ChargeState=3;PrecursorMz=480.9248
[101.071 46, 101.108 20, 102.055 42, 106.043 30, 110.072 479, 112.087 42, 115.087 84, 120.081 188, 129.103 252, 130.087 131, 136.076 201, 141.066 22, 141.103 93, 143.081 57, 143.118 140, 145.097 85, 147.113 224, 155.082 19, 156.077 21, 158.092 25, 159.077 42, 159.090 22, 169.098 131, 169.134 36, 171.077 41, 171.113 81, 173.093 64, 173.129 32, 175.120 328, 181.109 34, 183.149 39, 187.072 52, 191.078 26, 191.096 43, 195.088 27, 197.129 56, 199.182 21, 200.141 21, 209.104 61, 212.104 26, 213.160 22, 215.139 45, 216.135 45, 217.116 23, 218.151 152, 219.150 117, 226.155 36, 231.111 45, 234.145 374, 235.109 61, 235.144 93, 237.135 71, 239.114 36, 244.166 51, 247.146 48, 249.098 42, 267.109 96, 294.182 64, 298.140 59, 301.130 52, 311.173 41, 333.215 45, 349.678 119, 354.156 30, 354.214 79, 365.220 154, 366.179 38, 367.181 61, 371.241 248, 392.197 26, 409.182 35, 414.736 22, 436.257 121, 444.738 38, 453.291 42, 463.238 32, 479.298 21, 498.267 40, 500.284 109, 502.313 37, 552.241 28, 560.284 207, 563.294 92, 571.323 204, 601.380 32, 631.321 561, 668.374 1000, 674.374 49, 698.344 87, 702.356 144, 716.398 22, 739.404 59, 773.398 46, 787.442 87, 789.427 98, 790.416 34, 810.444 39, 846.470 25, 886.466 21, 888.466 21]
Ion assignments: 102.055 is E immonium, 110.072 is H immonium, 112.087 is R-NH3 immonium, 115.087 is int AA-CO, 141.103 is int AP-CO, 143.081 is int AA, 143.118 is int VA-CO, 158.092 is y1-NH3, 169.098 is int AP, 169.134 is int PV-CO, 171.113 is int VA, 175.120 is y1, 197.129 is int PV, 231.111 is b4^2+, 239.114 is a2, 249.098 is b2-H2O, 267.109 is b2, 294.182 is int PPV, 298.140 is int PAE, 311.173 is int AAAP, 354.214 is y3-NH3, 365.220 is int PPVA, 371.241 is y3, 436.257 is int PPVAA, 500.284 is y4, 560.284 is b5, 571.323 is y5, 631.321 is b6, 668.374 is y6, 702.356 is b7, 739.404 is y7, 773.398 is b8, 810.444 is y8
ID: HEPPVAAAPAEPVR (0.99)
Mods: none
Formula: C64H101N19O19
Precursor mass error: +0.3 ppm
Matched intensity: 54%
Backbone bonds with an ion: 10 of 13
Organism: Streptomyces rimosus
Order not shown by the fragments: H1-E2, P12-V13

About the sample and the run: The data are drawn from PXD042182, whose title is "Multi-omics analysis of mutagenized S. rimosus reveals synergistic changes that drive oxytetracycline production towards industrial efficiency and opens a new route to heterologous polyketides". The material is from Streptomyces rimosus subsp. rimosus. The sample: material: cells. Digestion: trypsin. Mass spectrometer used: Q Exactive HF. Note that fragments of known charge are reported as if singly charged.